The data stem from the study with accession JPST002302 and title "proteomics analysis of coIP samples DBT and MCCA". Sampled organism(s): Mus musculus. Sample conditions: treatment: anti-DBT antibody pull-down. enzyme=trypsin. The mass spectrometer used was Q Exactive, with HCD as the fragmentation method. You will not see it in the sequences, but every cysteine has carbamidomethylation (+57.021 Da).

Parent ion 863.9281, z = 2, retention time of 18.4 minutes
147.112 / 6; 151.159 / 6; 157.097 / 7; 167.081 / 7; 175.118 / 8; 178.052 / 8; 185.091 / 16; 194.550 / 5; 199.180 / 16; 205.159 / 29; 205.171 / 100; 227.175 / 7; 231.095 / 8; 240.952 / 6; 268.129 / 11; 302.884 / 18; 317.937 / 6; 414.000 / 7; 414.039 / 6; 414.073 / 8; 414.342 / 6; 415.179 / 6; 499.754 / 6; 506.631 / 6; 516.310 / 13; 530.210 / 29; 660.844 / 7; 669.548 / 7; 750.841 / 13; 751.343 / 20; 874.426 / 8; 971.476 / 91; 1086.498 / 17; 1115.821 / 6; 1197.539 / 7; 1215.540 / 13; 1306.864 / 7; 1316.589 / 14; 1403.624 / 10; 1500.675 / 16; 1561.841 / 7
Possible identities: {"IIPSTEDPNEDIVER": "near certain, 99%"}
Monoisotopic mass: 1725.8421 Da
Bond coverage: 9 of 14
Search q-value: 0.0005
Protein match: Immunoglobulin J chain (Jchain, P01592)
Residues: 43-57
Protein's organism: Mus musculus
Precursor neutral mass: 1725.842 Da
Residues whose order the peaks leave open: N9-D11, I12-E14
Explained peaks: {"175.118": "y1", "199.180": "a2", "227.175": "b2", "415.179": "int PSTE", "516.310": "y4", "530.210": "int PSTED", "750.841": "y13^2+", "751.343": "y13^2+ isotope", "874.426": "y7", "971.476": "y8", "1086.498": "y9", "1197.539": "y10-18", "1215.540": "y10", "1316.589": "y11", "1403.624": "y12", "1500.675": "y13"}